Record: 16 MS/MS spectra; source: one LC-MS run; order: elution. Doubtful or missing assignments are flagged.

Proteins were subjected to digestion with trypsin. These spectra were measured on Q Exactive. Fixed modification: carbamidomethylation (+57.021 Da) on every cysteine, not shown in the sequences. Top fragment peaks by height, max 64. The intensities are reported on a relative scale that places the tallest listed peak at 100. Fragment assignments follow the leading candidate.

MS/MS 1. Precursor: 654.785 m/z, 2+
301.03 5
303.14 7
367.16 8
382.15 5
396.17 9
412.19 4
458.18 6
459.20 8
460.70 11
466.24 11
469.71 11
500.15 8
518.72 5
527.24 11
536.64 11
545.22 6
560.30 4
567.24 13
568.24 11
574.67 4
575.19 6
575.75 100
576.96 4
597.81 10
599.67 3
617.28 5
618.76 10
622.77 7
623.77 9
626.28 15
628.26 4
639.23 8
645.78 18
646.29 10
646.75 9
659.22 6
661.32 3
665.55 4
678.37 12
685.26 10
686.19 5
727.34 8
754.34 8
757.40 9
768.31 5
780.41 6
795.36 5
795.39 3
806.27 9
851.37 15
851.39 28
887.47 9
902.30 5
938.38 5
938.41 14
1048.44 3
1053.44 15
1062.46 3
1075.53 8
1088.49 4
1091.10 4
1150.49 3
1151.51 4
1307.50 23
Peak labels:
- y4, 466.24
- y5, 626.28
- y6, 754.34
- y7, 851.39
- y8, 938.41
- y8 2+, 469.71
- y9, 1053.44
- y10, 1150.49
- y10 2+, 575.75
- b5, 458.18
- y8-H2O 2+, 460.70
- y9-NH3 2+, 518.72
- y10-NH3 2+, 567.24
- y11-H2O 2+, 617.28
- p-H2O 2+, 645.78
- internal PDSPQC, 685.26
Assignment: GTPDSPQCGFSR
Probability correct: 0.99
Other contenders: nothing close

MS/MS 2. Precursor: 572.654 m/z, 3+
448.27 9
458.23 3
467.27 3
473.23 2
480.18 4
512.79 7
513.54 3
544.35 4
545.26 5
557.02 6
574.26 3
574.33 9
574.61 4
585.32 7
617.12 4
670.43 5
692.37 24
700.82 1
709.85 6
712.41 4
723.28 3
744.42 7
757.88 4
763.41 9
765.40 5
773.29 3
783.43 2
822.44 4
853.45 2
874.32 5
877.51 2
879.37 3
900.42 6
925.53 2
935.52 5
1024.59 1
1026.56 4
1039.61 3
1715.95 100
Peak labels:
- y5, 692.37
- y6, 763.41
- y8 2+, 467.27
- y13 2+, 744.42
- b7, 783.43
- b10, 1024.59
- b10 2+, 512.79
- b8-H2O, 822.44
- b9-H2O, 935.52
- p, 1715.95
Assignment: EVIRDVAGLAPYEKR
Probability correct: 0.90
Other contenders: nothing close

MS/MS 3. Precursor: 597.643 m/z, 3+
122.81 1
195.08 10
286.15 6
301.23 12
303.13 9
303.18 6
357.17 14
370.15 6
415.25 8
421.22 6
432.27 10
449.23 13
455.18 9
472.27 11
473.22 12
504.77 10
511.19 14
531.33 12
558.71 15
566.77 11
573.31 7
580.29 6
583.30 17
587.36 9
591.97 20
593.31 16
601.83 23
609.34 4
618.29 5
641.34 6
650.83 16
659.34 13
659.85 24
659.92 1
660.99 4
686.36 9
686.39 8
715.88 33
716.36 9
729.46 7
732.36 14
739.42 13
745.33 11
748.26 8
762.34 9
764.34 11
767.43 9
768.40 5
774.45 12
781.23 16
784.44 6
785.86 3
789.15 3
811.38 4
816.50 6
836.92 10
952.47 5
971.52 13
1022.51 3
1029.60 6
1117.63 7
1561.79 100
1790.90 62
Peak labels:
- y3, 432.27
- y7, 816.50
- y10 2+, 601.83
- y11 2+, 659.34
- y12 2+, 715.88
- y13, 1561.79
- y3-NH3, 415.25
- y5-NH3, 573.31
- y6-NH3, 686.39
- y10-NH3 2+, 593.31
- y11-NH3 2+, 650.83
- y14-NH3 2+, 836.92
- p-NH3 3+, 591.97
- p, 1790.90
Assignment: TQMLDQEELLASTRR
Probability correct: 0.90
Other contenders: nothing close

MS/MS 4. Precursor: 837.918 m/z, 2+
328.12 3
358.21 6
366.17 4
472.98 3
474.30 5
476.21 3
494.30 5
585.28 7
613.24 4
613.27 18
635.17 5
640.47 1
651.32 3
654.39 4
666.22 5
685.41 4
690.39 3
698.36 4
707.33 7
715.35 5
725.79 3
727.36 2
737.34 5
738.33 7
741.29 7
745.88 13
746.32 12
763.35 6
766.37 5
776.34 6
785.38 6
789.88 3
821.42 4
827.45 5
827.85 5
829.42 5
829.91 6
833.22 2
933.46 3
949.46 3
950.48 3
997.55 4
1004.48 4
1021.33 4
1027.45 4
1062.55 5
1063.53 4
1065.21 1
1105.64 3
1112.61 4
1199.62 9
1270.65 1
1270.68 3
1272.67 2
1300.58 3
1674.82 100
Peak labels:
- y4, 474.30
- y6, 690.39
- y7, 821.42
- y9, 1062.55
- y10, 1199.62
- y11, 1270.65
- y13 2+, 745.88
- b5, 476.21
- b6, 613.27
- b12, 1300.58
- y3-NH3, 358.21
- y14-H2O 2+, 785.38
- a6, 585.28
- p-NH3 2+, 829.42
- p, 1674.82
Assignment: SPGYAHLQMTDVISR
Probability correct: 0.99
Other contenders: nothing close

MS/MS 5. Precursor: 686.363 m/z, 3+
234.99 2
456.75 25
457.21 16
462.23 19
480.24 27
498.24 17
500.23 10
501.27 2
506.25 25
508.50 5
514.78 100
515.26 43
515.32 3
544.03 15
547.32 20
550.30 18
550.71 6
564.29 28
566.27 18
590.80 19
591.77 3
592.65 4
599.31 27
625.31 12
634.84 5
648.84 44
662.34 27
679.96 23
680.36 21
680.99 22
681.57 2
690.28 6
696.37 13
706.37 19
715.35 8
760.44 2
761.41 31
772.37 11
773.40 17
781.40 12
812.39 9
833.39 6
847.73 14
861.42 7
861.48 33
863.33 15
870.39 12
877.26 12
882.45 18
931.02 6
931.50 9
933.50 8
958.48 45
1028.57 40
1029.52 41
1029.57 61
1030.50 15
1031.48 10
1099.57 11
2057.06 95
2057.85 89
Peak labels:
- y5, 547.32
- y6, 662.34
- y7, 761.41
- y9, 931.50
- y10, 1028.57
- y10 2+, 514.78
- y11 2+, 550.30
- b9, 958.48
- b10, 1029.52
- b10 2+, 515.26
- b12 2+, 599.31
- b13 2+, 648.84
- b7-H2O, 706.37
- b10-H2O 2+, 506.25
- b12-NH3 2+, 590.80
- p-H2O 3+, 680.36
- p, 2057.06
Assignment: VGERAPNFSAPAVVDGEITK
Probability correct: 0.90
Other contenders: nothing close

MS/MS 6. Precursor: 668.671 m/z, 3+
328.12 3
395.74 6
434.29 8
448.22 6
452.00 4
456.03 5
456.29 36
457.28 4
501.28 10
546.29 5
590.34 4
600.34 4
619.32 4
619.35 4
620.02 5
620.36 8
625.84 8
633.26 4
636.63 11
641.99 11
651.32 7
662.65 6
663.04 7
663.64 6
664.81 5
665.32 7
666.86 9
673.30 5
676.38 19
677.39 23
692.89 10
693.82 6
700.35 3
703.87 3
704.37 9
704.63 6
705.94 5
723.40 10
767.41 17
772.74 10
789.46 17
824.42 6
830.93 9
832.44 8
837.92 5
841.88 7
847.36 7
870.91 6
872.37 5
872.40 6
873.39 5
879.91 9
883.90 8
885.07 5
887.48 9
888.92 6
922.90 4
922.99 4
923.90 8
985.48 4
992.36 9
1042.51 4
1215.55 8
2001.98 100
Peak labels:
- y4, 456.29
- y5, 619.35
- y6, 676.38
- y7, 789.46
- y9 2+, 501.28
- y15 2+, 830.93
- y16 2+, 887.48
- b6, 673.30
- b11, 1215.55
- b12 2+, 664.81
- p-H2O 3+, 662.65
- internal DPD, 328.12
- b12 2+ isotope, 665.32
Assignment: DDIESLKSDPDIGYPAIR
Probability correct: 0.90
Other contenders: nothing close

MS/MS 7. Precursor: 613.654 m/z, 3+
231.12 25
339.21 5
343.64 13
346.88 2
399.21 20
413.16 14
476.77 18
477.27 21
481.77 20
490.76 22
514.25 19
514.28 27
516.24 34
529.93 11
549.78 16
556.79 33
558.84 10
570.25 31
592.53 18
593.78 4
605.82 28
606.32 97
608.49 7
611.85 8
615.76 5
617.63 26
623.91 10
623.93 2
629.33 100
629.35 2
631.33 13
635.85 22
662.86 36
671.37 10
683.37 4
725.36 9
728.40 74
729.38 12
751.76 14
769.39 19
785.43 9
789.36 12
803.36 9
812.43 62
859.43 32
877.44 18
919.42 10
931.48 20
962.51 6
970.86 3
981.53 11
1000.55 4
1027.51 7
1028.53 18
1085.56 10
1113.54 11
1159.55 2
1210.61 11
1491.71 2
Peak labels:
- y4, 516.24
- y5, 629.33
- y6, 728.40
- y7, 859.43
- y9, 1027.51
- y9 2+, 514.28
- b6, 683.37
- b7, 812.43
- b9 2+, 490.76
- b11, 1210.61
- b11 2+, 605.82
- y14-NH3 2+, 769.39
- b9-H2O, 962.51
- internal PAMV, 399.21
Assignment: RQILGDEPAMVLPDER
Probability correct: 0.90
Other contenders: nothing close

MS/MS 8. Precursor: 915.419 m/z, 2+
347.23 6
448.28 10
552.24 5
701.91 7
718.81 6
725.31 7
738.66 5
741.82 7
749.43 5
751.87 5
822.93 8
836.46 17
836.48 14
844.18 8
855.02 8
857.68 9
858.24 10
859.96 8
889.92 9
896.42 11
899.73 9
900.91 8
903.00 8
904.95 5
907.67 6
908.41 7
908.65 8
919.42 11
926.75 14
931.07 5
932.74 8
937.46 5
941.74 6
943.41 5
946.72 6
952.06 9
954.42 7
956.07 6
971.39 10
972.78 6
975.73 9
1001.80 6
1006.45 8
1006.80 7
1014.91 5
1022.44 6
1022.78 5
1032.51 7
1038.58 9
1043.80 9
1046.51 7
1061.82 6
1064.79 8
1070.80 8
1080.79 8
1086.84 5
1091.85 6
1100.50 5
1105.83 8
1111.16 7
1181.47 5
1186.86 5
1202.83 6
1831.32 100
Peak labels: none
Assignment: unidentified

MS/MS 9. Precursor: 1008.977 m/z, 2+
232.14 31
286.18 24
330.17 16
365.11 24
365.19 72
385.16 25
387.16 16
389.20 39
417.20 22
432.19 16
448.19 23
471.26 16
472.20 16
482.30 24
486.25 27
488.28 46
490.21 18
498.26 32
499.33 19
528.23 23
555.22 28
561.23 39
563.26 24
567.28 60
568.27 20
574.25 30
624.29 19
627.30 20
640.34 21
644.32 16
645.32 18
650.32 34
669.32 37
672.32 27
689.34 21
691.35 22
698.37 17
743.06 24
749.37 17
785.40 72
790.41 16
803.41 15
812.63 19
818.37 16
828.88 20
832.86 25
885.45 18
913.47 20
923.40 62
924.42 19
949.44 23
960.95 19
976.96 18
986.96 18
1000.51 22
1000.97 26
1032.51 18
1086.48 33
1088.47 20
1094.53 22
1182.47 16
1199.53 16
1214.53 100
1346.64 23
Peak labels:
- y3, 365.19
- y8, 923.40
- y9, 1086.48
- y10, 1214.53
- b8, 803.41
- b10, 1094.53
- y6-H2O, 689.34
- b5-H2O, 498.26
- b7-H2O, 672.32
- b8-H2O, 785.40
- b9-H2O, 913.47
- internal TSSI, 389.20
- internal SLDT, 417.20
Assignment: VSLDTSSIQYESDNLMSK
Probability correct: 0.60
Other contenders: nothing close

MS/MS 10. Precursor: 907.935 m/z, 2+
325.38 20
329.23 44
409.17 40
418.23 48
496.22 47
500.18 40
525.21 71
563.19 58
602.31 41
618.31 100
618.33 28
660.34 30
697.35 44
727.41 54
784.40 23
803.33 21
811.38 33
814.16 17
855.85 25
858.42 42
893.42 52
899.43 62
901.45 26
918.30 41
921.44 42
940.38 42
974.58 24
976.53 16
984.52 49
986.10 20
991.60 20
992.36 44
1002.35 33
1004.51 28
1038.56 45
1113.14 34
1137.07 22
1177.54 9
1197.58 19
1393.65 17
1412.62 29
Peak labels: none
Assignment: no peptide assigned

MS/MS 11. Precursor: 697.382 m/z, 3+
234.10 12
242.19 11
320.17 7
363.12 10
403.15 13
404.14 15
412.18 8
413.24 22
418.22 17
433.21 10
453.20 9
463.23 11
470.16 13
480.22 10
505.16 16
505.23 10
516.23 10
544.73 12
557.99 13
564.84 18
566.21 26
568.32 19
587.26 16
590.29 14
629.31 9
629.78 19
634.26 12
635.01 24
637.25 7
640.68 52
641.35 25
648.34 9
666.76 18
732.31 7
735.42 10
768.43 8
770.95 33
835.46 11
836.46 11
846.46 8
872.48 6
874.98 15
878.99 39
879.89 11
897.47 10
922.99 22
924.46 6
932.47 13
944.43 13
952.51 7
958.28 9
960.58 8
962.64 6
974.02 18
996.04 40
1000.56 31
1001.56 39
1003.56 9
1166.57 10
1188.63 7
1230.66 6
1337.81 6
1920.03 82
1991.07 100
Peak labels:
- y5, 648.34
- y9, 1000.56
- y10 2+, 564.84
- y13 2+, 735.42
- y14 2+, 770.95
- y15 2+, 835.46
- y16 2+, 878.99
- y17, 1920.03
- y18, 1991.07
- y18 2+, 996.04
- b17 2+, 922.99
- y12-NH3, 1337.81
- internal SEAD, 403.15
- y9 isotope, 1001.56
Assignment: VAYSEADLLKPAAIRDMVK
Probability correct: 0.99
Other contenders: nothing close

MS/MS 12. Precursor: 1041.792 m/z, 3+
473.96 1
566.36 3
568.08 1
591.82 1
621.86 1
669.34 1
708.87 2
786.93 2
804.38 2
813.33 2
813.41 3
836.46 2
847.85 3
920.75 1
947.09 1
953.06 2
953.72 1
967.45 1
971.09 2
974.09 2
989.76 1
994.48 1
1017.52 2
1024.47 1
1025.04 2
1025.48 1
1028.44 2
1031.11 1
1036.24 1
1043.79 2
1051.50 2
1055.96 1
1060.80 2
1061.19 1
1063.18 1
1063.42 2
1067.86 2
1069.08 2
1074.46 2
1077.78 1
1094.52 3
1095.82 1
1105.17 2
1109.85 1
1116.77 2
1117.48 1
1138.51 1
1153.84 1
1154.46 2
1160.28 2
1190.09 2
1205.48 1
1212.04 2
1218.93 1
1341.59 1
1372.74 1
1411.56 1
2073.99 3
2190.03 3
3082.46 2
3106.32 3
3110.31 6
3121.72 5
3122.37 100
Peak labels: none
Assignment: unidentified

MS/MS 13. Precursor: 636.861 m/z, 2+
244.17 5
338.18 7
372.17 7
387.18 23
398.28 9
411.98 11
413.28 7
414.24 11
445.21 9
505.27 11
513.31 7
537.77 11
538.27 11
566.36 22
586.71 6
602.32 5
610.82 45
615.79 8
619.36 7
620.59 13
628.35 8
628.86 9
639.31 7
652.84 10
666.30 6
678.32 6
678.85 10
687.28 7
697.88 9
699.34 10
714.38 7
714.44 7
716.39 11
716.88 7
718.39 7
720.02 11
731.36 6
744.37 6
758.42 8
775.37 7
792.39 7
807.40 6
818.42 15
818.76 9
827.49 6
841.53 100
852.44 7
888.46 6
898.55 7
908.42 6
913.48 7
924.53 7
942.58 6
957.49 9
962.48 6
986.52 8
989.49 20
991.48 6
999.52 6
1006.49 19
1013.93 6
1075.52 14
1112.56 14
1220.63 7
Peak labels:
- y7, 841.53
- y8, 942.58
- b8, 775.37
- b9, 888.46
- p-NH3 2+, 628.35
Assignment: MAGATPVFIPLR
Probability correct: 0.65
Other contenders: nothing close

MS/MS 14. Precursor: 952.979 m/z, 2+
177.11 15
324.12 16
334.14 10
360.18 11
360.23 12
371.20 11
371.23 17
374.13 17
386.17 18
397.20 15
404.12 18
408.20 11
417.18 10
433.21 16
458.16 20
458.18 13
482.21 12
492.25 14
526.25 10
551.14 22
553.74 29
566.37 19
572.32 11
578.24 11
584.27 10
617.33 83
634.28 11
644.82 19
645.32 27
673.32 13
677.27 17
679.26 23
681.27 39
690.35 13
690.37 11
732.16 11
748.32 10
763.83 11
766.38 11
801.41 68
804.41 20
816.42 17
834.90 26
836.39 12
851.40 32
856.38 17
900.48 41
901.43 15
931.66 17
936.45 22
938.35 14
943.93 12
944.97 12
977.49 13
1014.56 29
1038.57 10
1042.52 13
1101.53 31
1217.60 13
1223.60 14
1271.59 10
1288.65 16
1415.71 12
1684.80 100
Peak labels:
- y6, 690.37
- y7, 804.41
- y11, 1288.65
- y11 2+, 644.82
- b3, 360.23
- b6, 617.33
- b8, 900.48
- b10, 1101.53
- b13, 1415.71
- y11-NH3, 1271.59
- internal FEG, 334.14
- internal VFEG, 433.21
- y11 2+ isotope, 645.32
Assignment: LVFEGAPWNSNTVDSIR
Probability correct: 0.90
Other contenders: nothing close

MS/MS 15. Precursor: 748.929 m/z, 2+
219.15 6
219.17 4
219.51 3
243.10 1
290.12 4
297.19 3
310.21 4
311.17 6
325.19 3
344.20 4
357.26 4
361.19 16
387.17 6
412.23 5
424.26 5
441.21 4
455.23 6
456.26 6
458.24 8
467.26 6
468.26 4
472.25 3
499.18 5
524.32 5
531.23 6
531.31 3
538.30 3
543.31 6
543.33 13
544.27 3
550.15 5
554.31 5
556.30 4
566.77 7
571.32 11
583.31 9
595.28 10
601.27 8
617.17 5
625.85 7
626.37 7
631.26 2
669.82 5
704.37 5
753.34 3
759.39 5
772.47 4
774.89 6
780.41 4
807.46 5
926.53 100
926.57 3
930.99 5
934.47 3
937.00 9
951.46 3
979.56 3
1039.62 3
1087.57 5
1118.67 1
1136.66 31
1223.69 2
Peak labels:
- y5, 531.31
- y7, 772.47
- y9, 926.53
- y10, 1039.62
- y11, 1136.66
- y12 2+, 625.85
- b3, 361.19
- b4, 458.24
- b5, 571.32
- y11-H2O, 1118.67
- b4-NH3, 441.21
- b5-NH3, 554.31
- a5, 543.33
- internal NPI, 325.19
- internal PGLQA, 467.26
- internal FNPI, 472.25
- internal PGLQAA, 538.30
Assignment: VFNPIPGLQAAIEK
Probability correct: 0.90
Other contenders: nothing close

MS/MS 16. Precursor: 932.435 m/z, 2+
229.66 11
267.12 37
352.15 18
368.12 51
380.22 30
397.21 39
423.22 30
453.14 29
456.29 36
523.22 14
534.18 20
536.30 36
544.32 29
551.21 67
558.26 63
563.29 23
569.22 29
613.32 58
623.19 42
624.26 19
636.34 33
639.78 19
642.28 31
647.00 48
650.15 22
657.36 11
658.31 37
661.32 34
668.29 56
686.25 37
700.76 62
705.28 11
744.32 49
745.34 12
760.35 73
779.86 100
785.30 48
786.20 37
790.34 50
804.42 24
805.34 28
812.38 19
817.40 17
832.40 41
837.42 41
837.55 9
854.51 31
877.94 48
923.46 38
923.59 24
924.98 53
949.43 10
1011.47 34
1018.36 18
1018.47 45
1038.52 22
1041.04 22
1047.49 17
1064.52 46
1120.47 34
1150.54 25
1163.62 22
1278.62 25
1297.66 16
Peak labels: none
Assignment: unidentified